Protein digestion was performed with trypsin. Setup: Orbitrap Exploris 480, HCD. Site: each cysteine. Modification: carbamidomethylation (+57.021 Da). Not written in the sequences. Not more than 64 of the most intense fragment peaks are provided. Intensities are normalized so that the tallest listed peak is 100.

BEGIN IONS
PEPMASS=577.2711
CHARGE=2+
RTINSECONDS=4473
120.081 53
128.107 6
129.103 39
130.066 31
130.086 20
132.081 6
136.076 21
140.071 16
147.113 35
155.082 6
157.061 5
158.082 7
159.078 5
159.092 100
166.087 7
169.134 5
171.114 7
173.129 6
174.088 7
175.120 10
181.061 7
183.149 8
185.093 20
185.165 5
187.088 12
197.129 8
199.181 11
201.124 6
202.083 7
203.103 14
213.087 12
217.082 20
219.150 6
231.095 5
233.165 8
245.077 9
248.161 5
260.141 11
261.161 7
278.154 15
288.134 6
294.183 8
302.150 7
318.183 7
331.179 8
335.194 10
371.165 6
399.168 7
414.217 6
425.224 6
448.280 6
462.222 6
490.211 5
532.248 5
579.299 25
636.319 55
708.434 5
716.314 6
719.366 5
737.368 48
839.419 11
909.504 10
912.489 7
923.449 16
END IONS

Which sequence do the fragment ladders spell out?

The precursor sits at m/z 577.2711 with charge 2+, so the neutral mass is 1152.528 Da.

y series, C-terminal end first, starting from the mass of water plus a proton (19.018):
y1 147.113: +128.095 = K
y2 278.154: +131.041 = M
y3 425.224: +147.070 = F
y5 579.299: +154.075 = a mass that would fit G + P
y6 636.319: +57.020 = G
y7 737.368: +101.049 = T
y8 923.449: +186.081 = W
From the last y ion to the intact peptide (MH+): 230.09 = a mass that would fit E + T

Reading, N- to C-terminus: [gap 230.09]WTG[gap 154.075]FMK (unresolved stretches are given as masses).

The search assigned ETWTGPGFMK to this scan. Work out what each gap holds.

Gap 230.09 -> ET (230.090)
Gap 154.075 -> PG (154.074)
Calculated mass 1152.527 Da; observed 1152.528 Da.

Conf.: confident, 99%
Peak annotations: {"F immonium": 120.08, "y_1-H2O": 129.10, "y_1-NH3": 130.09, "y_1": 147.11, "internal-GP": 155.08, "internal-TG": 159.08, "W immonium": 159.09, "a_2": 203.10, "b_2-H2O": 213.09, "b_2": 231.10, "y_2-H2O": 260.14, "y_2": 278.15, "internal-TW": 288.13, "internal-PGF": 302.15, "b_3-H2O": 399.17, "y_3": 425.22, "y_8(2+)": 462.22, "y_5": 579.30, "y_6": 636.32, "y_7": 737.37, "y_8": 923.45}